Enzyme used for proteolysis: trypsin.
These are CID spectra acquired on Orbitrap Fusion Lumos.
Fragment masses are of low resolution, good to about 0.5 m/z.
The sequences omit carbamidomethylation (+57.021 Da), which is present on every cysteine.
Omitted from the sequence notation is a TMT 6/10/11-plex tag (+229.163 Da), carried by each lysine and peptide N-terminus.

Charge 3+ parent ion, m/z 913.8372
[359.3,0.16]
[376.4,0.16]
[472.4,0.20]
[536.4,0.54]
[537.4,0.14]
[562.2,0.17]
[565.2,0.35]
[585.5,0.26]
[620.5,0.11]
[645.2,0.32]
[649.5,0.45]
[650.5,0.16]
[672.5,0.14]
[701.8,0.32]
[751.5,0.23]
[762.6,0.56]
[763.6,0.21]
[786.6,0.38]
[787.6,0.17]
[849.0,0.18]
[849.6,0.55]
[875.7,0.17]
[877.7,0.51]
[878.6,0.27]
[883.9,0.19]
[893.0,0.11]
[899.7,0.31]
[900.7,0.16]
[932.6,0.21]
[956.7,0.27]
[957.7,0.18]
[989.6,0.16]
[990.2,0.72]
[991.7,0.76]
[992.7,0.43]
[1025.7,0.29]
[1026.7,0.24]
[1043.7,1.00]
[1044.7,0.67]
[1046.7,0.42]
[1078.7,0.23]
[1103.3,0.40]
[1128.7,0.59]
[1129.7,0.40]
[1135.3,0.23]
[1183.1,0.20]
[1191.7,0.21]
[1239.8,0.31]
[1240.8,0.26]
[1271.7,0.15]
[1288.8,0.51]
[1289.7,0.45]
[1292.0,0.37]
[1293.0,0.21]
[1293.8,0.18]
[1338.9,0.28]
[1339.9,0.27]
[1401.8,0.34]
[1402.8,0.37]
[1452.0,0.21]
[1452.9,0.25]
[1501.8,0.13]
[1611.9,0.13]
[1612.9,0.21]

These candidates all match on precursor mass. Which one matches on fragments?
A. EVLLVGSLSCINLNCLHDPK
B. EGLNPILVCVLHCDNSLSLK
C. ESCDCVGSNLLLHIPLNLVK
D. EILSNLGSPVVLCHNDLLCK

Candidate D.

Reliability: secure, 99%
Marked peaks: 359.3 [b1], 376.4 [y1], 472.4 [b2], 536.4 [y2], 537.4 [y2 13C], 565.2 [y7^2], 585.5 [b3], 620.5 [b10^2], 645.2 [y8^2], 649.5 [y3], 650.5 [y3 13C], 672.5 [b4], 701.8 [y9^2], 762.6 [y4], 763.6 [y4 13C], 786.6 [b5], 787.6 [b5 13C], 849.0 [y12^2], 877.7 [y5], 878.6 [y5 13C], 893.0 [y13^2], 899.7 [b6], 900.7 [b6 13C], 956.7 [b7], 957.7 [b7 13C], 989.6 [b16^2], 991.7 [y6], 992.7 [y6 13C], 1025.7 [b8-H2O or y16-H2O^2], 1043.7 [b8], 1044.7 [b8 13C], 1128.7 [y7], 1129.7 [y7 13C], 1239.8 [b10], 1240.8 [b10 13C], 1271.7 [y8-NH3], 1288.8 [y8], 1289.7 [y8 13C], 1338.9 [b11], 1339.9 [b11 13C], 1401.8 [y9], 1402.8 [y9 13C], 1452.0 [b12], 1611.9 [b13]